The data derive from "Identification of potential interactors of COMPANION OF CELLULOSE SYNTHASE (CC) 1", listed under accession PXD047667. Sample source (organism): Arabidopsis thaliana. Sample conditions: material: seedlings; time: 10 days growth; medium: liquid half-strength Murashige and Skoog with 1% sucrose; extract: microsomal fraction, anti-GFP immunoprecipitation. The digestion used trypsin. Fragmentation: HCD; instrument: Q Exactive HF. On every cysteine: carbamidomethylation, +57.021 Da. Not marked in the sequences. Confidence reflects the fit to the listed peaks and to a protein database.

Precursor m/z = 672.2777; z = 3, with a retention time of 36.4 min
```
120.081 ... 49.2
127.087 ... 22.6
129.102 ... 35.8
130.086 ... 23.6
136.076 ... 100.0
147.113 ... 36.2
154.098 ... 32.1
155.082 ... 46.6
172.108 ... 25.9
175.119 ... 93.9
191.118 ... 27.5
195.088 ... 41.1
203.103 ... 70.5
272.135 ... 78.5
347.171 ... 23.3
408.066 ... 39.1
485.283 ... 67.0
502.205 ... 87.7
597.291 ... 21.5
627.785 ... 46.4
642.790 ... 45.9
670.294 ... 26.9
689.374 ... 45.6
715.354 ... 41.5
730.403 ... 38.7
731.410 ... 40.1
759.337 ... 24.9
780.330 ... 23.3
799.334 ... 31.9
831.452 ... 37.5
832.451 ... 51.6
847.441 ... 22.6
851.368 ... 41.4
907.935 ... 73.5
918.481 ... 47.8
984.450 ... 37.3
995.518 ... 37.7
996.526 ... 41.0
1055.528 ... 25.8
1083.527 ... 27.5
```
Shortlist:
  HGSYGPAEYDYGHTGYGPS | 0.85
  other | 0.15
Modified residues: none; Formula: C90H115N23O31; Calculated mass: 2013.8129 Da; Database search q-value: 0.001; Protein: Filaggrin-2 (FLG2, Q5D862); Residues: 2346-2364; Organism: Homo sapiens; Observed mass: 2013.811 Da
Labelled peaks: y_2 (203.103); b_2 (195.088); b_5 (502.205); b_7 (670.294); b_8 (799.334); Imm-Y (136.076)